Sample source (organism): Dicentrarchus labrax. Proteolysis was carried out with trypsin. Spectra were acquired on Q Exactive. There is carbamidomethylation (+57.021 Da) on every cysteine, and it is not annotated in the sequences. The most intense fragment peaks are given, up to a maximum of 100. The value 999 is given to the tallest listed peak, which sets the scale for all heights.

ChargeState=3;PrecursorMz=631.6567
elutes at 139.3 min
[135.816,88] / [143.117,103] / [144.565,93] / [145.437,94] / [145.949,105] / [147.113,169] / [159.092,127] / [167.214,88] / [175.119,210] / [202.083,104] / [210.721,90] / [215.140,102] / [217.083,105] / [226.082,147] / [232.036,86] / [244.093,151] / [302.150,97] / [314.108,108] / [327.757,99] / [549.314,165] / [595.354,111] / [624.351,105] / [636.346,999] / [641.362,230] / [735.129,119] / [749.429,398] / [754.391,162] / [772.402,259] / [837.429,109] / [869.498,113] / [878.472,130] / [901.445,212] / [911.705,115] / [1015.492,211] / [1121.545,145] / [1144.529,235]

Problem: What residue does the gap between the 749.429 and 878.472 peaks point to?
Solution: Spacing 129.043 -> glutamate (E), residue mass 129.043.

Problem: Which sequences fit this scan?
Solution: ELRELMENELSNFLR
Confidence: 99%

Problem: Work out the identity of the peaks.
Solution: y5 (636.346), y6 (749.429), b6 (772.402), b9 (1144.529), b5 (641.362), b7 (901.445), b8 (1015.492), y1 (175.119), y4 (549.314), b6-H2O (754.391), int. EN (244.093), int. EN-H2O (226.082), y7 (878.472), int. SN (202.083), a2 (215.140)

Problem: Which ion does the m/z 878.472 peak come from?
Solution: The signal at m/z 878.472 is annotated y7: the last 7 residues (ELSNFLR), charge 1+.